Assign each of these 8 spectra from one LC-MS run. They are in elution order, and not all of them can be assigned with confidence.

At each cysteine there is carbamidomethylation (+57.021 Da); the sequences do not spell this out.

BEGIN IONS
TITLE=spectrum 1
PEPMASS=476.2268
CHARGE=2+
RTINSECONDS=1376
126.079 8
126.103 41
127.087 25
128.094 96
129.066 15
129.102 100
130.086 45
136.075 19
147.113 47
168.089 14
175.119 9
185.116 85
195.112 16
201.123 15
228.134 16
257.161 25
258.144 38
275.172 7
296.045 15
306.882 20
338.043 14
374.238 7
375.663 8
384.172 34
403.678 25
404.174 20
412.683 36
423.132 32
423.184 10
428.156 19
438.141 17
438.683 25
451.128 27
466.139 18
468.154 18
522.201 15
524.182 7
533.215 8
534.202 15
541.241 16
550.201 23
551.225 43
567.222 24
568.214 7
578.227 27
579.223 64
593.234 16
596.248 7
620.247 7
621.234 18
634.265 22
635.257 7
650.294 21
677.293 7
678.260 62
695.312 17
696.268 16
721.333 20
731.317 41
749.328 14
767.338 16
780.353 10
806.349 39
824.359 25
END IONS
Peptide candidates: unassigned
Neutral mass: 950.439 Da

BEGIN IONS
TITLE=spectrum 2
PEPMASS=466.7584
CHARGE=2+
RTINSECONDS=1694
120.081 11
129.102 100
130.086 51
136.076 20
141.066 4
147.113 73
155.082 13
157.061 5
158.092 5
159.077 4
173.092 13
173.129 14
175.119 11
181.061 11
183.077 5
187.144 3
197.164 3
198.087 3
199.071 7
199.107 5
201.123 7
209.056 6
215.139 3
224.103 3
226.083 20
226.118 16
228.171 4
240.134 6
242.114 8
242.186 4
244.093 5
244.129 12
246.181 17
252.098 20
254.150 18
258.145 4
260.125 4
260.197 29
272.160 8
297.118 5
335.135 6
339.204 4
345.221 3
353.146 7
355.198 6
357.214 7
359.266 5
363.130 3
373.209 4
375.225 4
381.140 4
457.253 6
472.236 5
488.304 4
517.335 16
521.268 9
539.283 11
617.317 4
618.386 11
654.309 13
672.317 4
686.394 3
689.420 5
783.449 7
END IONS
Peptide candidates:
1) ENATGTLVK: 95%
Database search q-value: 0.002
Source protein: Probable cytosol aminopeptidase (pepA, Q73QZ3)
Neutral mass: 931.502 Da
Identified fragments: 147.113 [y1] | 246.181 [y2] | 359.266 [y3] | 517.335 [y5] | 618.386 [y6] | 689.420 [y7] | 244.093 [b2] | 129.102 [y1-H2O] | 130.086 [y1-NH3] | 228.171 [y2-H2O] | 226.083 [b2-H2O] | 297.118 [b3-H2O] | 242.114 [internal-TGT-H2O] | 254.150 [internal-GTL-H2O] | 260.125 [internal-TGT] | 272.160 [internal-GTL] | 373.209 [internal-TGTL]

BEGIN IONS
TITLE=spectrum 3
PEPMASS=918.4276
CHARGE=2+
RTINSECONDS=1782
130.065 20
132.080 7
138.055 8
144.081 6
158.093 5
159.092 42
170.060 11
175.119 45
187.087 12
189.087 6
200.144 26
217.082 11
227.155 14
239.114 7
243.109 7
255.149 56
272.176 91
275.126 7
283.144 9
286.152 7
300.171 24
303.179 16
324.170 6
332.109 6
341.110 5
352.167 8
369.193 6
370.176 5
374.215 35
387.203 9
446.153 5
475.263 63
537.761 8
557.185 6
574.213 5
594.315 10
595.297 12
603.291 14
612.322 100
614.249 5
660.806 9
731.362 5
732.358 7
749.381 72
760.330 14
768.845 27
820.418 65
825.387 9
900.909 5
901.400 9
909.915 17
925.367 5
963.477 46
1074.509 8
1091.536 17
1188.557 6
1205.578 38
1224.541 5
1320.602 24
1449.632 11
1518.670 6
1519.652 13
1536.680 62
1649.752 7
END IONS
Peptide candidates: no reliable match
Neutral mass: 1834.841 Da

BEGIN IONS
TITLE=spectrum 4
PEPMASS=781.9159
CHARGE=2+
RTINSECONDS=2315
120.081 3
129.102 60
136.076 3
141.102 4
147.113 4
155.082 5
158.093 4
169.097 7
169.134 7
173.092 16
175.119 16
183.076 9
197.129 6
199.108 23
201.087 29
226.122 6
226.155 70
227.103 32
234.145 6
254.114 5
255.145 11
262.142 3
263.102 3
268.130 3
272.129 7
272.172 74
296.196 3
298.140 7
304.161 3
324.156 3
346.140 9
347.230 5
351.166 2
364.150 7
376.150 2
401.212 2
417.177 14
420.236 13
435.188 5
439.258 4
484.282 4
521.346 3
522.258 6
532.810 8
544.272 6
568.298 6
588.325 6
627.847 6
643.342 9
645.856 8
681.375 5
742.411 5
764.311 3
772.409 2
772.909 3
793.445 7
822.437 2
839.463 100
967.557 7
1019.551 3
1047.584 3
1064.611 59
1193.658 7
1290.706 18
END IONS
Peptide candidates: unknown
Neutral mass: 1561.817 Da

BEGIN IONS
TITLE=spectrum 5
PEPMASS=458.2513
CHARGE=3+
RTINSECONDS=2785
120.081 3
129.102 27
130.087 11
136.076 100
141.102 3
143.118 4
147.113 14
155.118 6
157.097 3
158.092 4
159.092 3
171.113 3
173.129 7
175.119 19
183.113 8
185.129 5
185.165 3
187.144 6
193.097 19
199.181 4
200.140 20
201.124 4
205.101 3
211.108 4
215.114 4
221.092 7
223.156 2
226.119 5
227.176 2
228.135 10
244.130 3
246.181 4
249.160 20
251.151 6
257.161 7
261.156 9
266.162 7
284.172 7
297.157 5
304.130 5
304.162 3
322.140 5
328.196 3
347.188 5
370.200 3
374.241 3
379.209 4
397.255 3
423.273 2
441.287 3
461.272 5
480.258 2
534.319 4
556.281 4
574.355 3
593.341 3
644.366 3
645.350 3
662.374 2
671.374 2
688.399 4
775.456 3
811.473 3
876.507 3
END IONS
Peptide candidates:
1) YLGYTLQHLHK: 98%
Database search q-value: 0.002
Source protein: TPR domain protein (TDE_2672, Q73JA3)
Neutral mass: 1371.732 Da
Identified fragments: 147.113 [y1] | 284.172 [y2] | 397.255 [y3] | 534.319 [y4] | 662.374 [y5] | 775.456 [y6] | 876.507 [y7] | 129.102 [y1-H2O] | 130.087 [y1-NH3] | 266.162 [y2-H2O] | 645.350 [y5-NH3] | 249.160 [a2] | 304.130 [internal-GYT-H2O] | 322.140 [internal-GYT] | 379.209 [internal-LQH] | 480.258 [internal-TLQH] | 136.076 [imm Y]

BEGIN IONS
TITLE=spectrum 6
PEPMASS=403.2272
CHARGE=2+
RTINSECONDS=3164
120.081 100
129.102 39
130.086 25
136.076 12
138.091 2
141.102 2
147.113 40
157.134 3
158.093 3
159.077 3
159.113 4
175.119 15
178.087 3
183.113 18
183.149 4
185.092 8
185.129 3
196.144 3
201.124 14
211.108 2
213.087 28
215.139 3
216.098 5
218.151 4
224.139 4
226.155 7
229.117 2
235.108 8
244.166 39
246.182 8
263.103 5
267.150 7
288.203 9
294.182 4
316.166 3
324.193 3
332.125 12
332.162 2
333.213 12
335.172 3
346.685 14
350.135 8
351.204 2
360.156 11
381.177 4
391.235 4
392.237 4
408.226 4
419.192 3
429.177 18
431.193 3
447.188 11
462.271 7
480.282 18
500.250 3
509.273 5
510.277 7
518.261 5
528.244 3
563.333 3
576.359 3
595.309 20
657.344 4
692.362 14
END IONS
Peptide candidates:
1) LPDFSVK: 95%
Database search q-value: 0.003
Source protein: Oligopeptide/dipeptide ABC transporter, periplasmic peptide-binding protein, putative (TDE_0985, Q73P15)
Neutral mass: 804.440 Da
Identified fragments: 147.113 [y1] | 246.182 [y2] | 333.213 [y3] | 480.282 [y4] | 595.309 [y5] | 692.362 [y6] | 346.685 [y6++] | 129.102 [y1-H2O] | 130.086 [y1-NH3] | 462.271 [y4-H2O] | 183.149 [a2] | 185.092 [internal-PD-CO] | 213.087 [internal-PD] | 235.108 [internal-FS] | 263.103 [internal-DF] | 332.125 [internal-DFS-H2O] | 350.135 [internal-DFS] | 360.156 [internal-PDF] | 447.188 [internal-PDFS] | 120.081 [imm F]

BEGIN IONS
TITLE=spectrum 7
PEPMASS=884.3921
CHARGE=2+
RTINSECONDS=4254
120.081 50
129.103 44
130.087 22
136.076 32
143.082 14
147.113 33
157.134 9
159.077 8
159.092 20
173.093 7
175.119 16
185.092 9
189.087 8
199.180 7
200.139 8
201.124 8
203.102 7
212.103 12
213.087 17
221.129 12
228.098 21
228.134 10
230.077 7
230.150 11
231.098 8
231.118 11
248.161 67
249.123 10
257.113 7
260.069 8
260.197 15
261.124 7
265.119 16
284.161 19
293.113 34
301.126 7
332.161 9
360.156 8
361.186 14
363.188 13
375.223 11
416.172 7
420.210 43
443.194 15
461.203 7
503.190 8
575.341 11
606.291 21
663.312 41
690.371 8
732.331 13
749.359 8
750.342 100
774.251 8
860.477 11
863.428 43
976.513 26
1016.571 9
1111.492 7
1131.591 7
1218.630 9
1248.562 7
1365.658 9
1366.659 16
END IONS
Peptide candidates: no reliable match
Neutral mass: 1766.770 Da

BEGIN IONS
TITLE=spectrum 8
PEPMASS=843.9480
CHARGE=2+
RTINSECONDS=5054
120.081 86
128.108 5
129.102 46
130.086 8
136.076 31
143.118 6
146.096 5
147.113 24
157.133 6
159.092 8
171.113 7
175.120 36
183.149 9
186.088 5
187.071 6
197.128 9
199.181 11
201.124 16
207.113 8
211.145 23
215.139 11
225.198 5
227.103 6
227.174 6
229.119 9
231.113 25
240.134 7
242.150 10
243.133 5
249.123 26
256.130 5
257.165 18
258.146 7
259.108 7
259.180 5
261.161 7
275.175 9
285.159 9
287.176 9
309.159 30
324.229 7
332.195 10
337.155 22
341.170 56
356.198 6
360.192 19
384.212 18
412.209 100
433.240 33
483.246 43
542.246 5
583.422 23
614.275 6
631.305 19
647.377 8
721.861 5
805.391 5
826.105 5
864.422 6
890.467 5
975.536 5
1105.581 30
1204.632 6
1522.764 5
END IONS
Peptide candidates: no reliable match
Neutral mass: 1685.881 Da

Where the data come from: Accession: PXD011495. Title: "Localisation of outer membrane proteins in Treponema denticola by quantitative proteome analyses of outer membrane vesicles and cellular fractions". Species sampled: Treponema denticola ATCC 35405. Proteins were digested with trypsin. The peptide ions were fragmented by HCD; the mass spectrometer was Q Exactive.